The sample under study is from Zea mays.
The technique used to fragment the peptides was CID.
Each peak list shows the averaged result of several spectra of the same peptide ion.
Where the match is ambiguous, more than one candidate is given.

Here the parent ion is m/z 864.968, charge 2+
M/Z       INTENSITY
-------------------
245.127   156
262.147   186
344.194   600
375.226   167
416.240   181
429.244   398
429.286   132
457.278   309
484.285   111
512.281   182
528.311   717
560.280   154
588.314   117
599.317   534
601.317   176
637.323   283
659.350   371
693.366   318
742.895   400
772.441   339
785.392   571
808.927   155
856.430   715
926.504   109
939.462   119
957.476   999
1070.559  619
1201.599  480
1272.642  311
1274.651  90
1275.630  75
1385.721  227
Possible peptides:
  LMVLAMLTAWSHLSR [99%]
PTMs: none
Calculated mass: 1727.9215 Da
Matched intensity: 89%
Cleavages seen: 12 of 14
Stretches of unproven order: L1-M2, S14-R15
Peaks accounted for:
* 262.15 = y2
* 375.23 = y3
* 512.28 = y4
* 599.32 = y5
* 785.39 = y6
* 856.43 = y7
* 957.48 = y8
* 1070.56 = y9
* 1201.60 = y10
* 601.32 = y10^2
* 1272.64 = y11
* 1385.72 = y12
* 693.37 = y12^2
* 742.90 = y13^2
* 245.13 = b2
* 344.19 = b3
* 457.28 = b4
* 528.31 = b5
* 659.35 = b6
* 772.44 = b7
* 939.46 = y8-H2O
* 926.50 = b9-H2O
* 429.29 = a4
* 429.24 = LAML internal